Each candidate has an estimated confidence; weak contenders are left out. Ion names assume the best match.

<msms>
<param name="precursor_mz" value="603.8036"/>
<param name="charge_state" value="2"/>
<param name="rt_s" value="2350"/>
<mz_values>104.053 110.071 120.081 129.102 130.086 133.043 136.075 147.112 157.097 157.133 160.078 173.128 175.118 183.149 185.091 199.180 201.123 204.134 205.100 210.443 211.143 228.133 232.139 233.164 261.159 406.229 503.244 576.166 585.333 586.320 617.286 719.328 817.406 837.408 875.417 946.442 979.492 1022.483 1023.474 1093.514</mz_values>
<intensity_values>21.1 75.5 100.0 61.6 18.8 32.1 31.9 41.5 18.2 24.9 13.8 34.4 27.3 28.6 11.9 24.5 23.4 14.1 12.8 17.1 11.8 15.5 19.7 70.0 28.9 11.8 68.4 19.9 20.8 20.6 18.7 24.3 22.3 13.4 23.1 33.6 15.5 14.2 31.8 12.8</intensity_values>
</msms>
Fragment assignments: 147.11: y1, 204.13: y2, 503.24: y5, 617.29: y6, 946.44: y9, 1093.51: y10, 261.16: b2, 817.41: b7, 129.10: y1-H2O, 130.09: y1-NH3, 233.16: a2, 120.08: F immonium
Shortlist:
- IFESLNP(ox)ADGK, 70%
Observed mass: 1205.593 Da

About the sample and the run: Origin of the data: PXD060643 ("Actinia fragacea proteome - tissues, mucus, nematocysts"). The sample was taken from Actinia fragacea. Sample conditions: material: nematocysts; extract: SDT buffer protein extract, trypsin digest. Proteins were cut into peptides with trypsin. Note that the instrument was Q Exactive HF.